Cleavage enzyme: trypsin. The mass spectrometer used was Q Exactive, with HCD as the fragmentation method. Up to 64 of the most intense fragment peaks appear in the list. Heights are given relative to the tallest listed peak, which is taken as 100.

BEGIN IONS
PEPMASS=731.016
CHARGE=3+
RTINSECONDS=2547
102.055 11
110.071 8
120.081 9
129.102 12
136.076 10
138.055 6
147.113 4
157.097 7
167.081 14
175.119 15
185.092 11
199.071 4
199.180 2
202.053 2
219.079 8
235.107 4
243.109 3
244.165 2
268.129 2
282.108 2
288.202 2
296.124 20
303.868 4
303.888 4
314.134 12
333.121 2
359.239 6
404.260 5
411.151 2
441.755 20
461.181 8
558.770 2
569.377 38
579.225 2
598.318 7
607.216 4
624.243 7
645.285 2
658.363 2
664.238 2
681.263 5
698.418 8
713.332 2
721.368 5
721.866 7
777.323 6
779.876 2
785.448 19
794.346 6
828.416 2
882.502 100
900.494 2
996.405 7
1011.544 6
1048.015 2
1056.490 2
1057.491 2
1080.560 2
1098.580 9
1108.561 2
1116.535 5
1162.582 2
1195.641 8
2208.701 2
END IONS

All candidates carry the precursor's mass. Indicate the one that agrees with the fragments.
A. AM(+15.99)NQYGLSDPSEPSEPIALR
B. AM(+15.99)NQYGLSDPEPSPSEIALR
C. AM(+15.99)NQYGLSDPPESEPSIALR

(A)
Matching b and y ions: 19 for A, 14 for B and 14 for C.

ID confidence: 99%
Ions assigned: 175.119: y1, 288.202: y2, 359.239: y3, 569.377: y5, 698.418: y6, 785.448: y7, 882.502: y8, 441.755: y8(2+), 1011.544: y9, 1098.580: y10, 1195.641: y11, 598.318: y11(2+), 219.079: b2, 333.121: b3, 461.181: b4, 624.243: b5, 681.263: b6, 794.346: b7, 996.405: b9, 1080.560: y10-H2O, 607.216: b5-NH3, 664.238: b6-NH3, 777.323: b7-NH3, 157.097: internal PS-CO, 167.081: internal PS-H2O, 185.092: internal PS, 243.109: internal NQ, 296.124: internal PSE-H2O, 314.134: internal PSE, 102.055: imm E, 136.076: imm Y